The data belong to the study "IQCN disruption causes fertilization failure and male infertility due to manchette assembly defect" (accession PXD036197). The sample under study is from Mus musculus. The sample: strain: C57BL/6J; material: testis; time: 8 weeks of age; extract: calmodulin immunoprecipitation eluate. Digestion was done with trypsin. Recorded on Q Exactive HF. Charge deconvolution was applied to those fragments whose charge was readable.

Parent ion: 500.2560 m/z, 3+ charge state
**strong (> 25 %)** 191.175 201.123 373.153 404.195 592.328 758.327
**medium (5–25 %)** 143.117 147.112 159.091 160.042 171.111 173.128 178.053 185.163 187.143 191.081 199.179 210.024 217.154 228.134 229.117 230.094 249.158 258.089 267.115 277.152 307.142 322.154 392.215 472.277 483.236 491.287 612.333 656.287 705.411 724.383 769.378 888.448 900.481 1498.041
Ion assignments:
147.112,y1
392.215,y4
491.287,y5
592.328,y6
705.411,y7
201.123,y2-17
322.154,a2
159.091,imm(W)
First choice: YWGQGTTITVSSAK - 45%; or YWGQGTTLTVSSAK - 45%
The sequence fits with Ile and with Leu.